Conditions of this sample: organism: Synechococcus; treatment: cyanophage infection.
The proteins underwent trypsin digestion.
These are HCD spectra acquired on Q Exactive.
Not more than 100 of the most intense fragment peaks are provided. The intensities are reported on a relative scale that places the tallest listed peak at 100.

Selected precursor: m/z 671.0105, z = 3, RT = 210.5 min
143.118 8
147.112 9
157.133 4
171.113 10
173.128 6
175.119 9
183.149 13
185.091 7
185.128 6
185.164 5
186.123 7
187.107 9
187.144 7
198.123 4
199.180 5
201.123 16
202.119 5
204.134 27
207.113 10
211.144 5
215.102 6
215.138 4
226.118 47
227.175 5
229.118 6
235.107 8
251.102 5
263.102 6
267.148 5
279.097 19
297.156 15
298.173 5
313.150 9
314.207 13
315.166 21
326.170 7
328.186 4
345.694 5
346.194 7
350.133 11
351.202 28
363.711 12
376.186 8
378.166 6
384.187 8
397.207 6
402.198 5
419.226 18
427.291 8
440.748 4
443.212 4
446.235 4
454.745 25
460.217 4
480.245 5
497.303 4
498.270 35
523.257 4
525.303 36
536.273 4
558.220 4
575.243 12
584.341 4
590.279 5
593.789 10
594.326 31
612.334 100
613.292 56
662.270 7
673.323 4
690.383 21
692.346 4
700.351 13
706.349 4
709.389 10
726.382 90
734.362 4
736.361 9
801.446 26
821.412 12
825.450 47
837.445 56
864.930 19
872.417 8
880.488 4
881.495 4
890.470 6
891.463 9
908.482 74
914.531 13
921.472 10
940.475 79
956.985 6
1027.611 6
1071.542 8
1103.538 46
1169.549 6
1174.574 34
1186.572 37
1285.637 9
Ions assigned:
| m/z | ion |
|---|---|
| 147.11 | y1+ |
| 204.13 | y2+ |
| 351.20 | y3+ |
| 498.27 | y4+ |
| 613.29 | y5+ |
| 726.38 | y6+ |
| 825.45 | y7+ |
| 940.48 | y8+ |
| 1103.54 | y9+ |
| 1174.57 | y10+ |
| 700.35 | y12++ |
| 186.12 | b2+ |
| 315.17 | b3+ |
| 525.30 | b5+ |
| 612.33 | b6+ |
| 709.39 | b7+ |
| 837.45 | b8+ |
| 419.23 | b8++ |
| 908.48 | b9+ |
| 454.75 | b9++ |
| 1071.54 | b10+ |
| 536.27 | b10++ |
| 1186.57 | b11+ |
| 593.79 | b11++ |
| 1285.64 | b12+ |
| 187.11 | y2-NH3+ |
| 297.16 | b3-H2O+ |
| 594.33 | b6-H2O+ |
| 346.19 | b7-H2O++ |
| 890.47 | b9-H2O+ |
| 891.46 | b9-NH3+ |
| 446.24 | b9-NH3++ |
| 1169.55 | b11-NH3+ |
| 584.34 | a6+ |
| 880.49 | a9+ |
| 173.13 | int IS-CO |
| 183.15 | int PI-CO |
| 185.09 | int SP |
| 198.12 | int PQ-CO |
| 201.12 | int IS |
| 207.11 | int AY-CO |
| 211.14 | int PI |
| 215.10 | int DV |
| 226.12 | int PQ |
| 229.12 | int LD |
| 235.11 | int AY |
| 251.10 | int YD-CO |
| 263.10 | int DF |
| 279.10 | int YD |
| 298.17 | int PIS |
| 313.15 | int SPQ |
| 328.19 | int DVL |
| 350.13 | int AYD |
| 376.19 | int LDF |
| 378.17 | int YDV |
| 384.19 | int SPQA |
| 397.21 | int GEPI |
| 443.21 | int DVLD |
| 460.22 | int PQAY |
| 523.26 | int LDFF |
| 575.24 | int PQAYD |
| 881.50 | a9+ isotope |
Suggested sequence: KGEPISPQAYDVLDFFGK
Conf.: 99%
Mods: none | Precursor error: -0.1 ppm | Share of listed intensity explained: 80% | Residues whose order the peaks leave open: K1-G2, P4-I5